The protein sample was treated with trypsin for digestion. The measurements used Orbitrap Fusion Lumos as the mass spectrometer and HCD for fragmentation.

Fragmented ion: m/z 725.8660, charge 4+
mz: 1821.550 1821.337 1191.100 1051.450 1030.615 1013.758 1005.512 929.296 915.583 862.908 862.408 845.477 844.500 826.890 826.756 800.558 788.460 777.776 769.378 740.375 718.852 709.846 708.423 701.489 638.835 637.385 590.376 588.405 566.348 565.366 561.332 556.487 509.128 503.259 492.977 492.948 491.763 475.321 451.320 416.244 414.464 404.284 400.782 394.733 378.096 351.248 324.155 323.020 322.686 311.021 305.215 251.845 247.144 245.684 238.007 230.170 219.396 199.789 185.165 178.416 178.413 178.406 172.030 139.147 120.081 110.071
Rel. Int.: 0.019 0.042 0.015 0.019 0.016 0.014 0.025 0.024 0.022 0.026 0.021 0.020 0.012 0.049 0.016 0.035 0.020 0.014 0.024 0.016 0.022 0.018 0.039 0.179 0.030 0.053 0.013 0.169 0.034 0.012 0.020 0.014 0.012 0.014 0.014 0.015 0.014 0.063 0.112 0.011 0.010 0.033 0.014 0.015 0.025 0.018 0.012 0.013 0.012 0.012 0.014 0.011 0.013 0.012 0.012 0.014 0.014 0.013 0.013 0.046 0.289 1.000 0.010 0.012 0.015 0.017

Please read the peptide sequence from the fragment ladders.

For the precursor at m/z 725.8660 in charge state 4+, the neutral mass is 2899.435 Da.

y ladder as read from the C-terminus, with water plus a proton (19.018) as the base:
y1 451.320: +432.302 = K(+304.21)
y2 566.348: +115.028 = D
y3 637.385: +71.037 = A
y4 708.423: +71.038 = A
y5 845.477: +137.054 = H
y6 1005.512: +160.035 = C(+57.02)
Step from the final y ion to the whole peptide (MH+): 1894.93 = a gap, not read here

b series, read from the N-terminus, starting from a proton (1.007):
b1 404.284: +403.277 = V with the terminal +304.21
b2 475.321: +71.037 = A
b3 588.405: +113.084 = L/I
b4 701.489: +113.084 = L/I
b5 800.558: +99.069 = V
b6 915.583: +115.025 = D
b7 1030.615: +115.032 = D

Across the two ladders, b 1030.615 to the complement of y 1005.512: 865.32 = a gap, not read here

Together the steps give (+304.21)-VALLVDD[865.32 Da]C(+57.02)HAADK(+304.21), with each open stretch written as its mass. L stands for leucine or isoleucine, which have the same mass.

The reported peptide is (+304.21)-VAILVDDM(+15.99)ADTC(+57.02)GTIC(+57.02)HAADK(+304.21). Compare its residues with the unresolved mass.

The gap of 865.32 is M(+15.99)ADTC(+57.02)GTI, calculated 865.331.
The whole peptide comes to 2899.437 Da, against 2899.435 measured.

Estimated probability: 99%
Ion assignments:
- 451.320: y1 +K(+304.21)
- 566.348: y2 +D
- 637.385: y3 +A
- 708.423: y4 +A
- 845.477: y5 +H
- 1005.512: y6 +C(+57.02)
- 503.259: y6++
- 638.835: y9++ +GTI
- 718.852: y10++ +C(+57.02)
- 769.378: y11++ +T
- 826.890: y12++ +D
- 862.408: y13++ +A
- 404.284: b1 +(+304.21)-V
- 475.321: b2 +A
- 588.405: b3 +I
- 701.489: b4 +L
- 800.558: b5 +V
- 915.583: b6 +D
- 1030.615: b7 +D
- 709.846: y10-H2O++
- 378.096: internal-DDM(+15.99)
- 110.071: imm(H)
- 305.215: whole tag
- 862.908: y13++ isotope